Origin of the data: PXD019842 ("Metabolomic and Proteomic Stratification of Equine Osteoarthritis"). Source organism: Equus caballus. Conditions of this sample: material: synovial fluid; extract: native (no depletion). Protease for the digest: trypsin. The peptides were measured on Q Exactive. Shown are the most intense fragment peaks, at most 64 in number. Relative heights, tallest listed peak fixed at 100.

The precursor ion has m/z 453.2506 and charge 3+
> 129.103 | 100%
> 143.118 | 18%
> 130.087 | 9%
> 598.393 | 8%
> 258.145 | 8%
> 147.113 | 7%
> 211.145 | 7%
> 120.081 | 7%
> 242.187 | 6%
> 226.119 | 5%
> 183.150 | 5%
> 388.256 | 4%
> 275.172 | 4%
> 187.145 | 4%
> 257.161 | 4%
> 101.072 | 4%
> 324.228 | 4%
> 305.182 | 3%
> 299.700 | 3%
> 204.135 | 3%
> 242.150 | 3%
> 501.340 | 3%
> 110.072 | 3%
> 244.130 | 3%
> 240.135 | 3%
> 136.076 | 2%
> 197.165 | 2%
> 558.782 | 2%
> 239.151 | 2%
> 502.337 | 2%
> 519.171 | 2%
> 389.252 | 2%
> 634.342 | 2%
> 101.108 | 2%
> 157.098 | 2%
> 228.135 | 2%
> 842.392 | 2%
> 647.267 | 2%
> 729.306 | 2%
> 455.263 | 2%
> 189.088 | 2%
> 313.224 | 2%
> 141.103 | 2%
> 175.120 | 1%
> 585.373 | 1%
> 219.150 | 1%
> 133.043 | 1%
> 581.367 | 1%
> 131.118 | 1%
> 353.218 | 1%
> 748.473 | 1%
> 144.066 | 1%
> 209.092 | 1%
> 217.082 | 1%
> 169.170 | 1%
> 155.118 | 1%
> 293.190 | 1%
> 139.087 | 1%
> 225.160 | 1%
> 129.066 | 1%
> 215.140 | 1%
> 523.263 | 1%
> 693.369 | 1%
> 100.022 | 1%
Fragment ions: 647.267: y7, 313.224: b3, 598.393: b6, 299.700: b6^2, 581.367: b6-17, 101.108: a1
Suggested sequence: KAITLAIGDGANDV, probability 55%
Measured neutral mass: 1356.730 Da